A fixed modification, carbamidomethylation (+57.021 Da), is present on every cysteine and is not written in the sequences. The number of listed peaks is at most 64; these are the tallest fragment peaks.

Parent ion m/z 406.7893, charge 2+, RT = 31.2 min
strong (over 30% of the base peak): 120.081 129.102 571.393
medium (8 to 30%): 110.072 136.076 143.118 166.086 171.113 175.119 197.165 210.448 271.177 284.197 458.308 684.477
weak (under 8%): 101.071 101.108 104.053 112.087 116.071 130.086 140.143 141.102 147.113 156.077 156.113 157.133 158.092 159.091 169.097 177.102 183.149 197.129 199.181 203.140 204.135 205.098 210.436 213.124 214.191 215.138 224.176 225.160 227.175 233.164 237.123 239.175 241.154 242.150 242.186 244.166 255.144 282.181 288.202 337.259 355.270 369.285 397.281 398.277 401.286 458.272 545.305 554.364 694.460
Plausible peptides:
1. KLIGLLR [very likely]
Modified residues: none; Explained intensity: 35%; Residues the ladder does not order: none
Assigned peaks: a1 101.108, immonium R-NH3 112.087, y1-NH3 158.092, y1 175.119, a2 214.191, b2-H2O 224.176, b2-NH3 225.160, b2 242.186, y2-NH3 271.177, internal-LIG 284.197, y2 288.202, b3-H2O 337.259, b3 355.270, internal-LIGL 397.281, precursor-NH3^2 398.277, y3 401.286, y4 458.308, y5-NH3 554.364, y5 571.393, y6 684.477

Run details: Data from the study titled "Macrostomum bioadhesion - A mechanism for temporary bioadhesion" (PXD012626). Biological source: Macrostomum lignano. Experimental condition: strain: DV1. Protease: trypsin. Note that the data were acquired on Q Exactive with HCD fragmentation.